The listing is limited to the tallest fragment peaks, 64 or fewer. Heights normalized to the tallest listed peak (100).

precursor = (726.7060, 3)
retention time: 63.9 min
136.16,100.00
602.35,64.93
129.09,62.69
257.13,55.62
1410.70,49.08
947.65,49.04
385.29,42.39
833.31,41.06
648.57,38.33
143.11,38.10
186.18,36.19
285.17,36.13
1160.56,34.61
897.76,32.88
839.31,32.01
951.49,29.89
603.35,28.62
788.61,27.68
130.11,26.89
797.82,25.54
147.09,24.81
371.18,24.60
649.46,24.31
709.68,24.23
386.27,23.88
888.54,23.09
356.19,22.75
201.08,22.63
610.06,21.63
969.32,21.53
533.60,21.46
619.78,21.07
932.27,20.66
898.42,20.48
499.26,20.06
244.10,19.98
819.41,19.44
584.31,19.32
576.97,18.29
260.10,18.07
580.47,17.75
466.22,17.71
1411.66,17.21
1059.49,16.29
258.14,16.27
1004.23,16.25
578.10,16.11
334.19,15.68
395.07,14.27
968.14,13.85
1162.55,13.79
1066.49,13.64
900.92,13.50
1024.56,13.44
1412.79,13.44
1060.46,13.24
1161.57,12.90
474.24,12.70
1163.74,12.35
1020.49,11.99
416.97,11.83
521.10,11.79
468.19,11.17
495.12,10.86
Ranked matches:
- AGGVVEAAISYTGDVADPTRTK, 99%
Modified residues: none
Molecular formula: C93H152N26O34
Precursor mass error: -0.1 ppm
Observed mass: 2177.096 Da
Order not shown by the fragments: A1-G2, A8-I9, S10-Y11, G13-D17, P18-T21
Labelled peaks:
136.16  immonium Y
602.35  y5
129.09  b2
257.13  a4 or b6^2+
1410.70  y13
947.65  y18^2+
833.31  y16^2+
143.11  b4^2+
186.18  b3
285.17  b4
1160.56  y11
897.76  y17^2+
603.35  y5 M+1
797.82  y15^2+
147.09  y1
356.19  a5
584.31  b7
1411.66  y13 M+1
1059.49  y10
1060.46  y10 M+1
1161.57  y11 M+1

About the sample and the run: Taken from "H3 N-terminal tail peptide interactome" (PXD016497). The sample was taken from Xenopus laevis. Sample details: material: egg extract; extract: biotinylated H3.3 N-terminal tail peptide pull-down, streptavidin beads. The digest was prepared with trypsin. Spectra were acquired by HCD fragmentation; the instrument was Orbitrap Fusion. MS2 resolution: low (0.5 m/z tolerance).